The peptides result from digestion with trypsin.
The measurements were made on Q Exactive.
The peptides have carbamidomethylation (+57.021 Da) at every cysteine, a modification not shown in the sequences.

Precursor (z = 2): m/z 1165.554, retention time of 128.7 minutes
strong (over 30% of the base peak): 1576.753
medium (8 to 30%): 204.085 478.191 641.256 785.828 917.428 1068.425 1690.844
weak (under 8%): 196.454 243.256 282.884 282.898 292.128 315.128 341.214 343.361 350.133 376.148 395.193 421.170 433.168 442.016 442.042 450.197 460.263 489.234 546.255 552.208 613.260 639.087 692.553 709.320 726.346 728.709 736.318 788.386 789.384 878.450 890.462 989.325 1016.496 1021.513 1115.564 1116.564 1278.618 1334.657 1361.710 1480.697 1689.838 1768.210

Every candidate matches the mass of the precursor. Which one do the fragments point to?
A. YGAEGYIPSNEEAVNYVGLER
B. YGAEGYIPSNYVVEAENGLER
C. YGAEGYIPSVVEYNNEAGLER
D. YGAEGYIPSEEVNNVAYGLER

B (YGAEGYIPSNYVVEAENGLER). Matched fragment ions of the b and y series: 7 for A, 11 for B, 7 for C and 6 for D.

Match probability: 99%
Fragment matches: y7 = 788.386 | y8 = 917.428 | y9 = 1016.496 | y10 = 1115.564 | y11 = 1278.618 | y14 = 1576.753 | y15 = 1689.838 | b3 = 292.128 | b4 = 421.170 | b5 = 478.191 | b6 = 641.256 | a5 = 450.197 | a6 = 613.260 | internal AEN = 315.128 | internal EGY = 350.133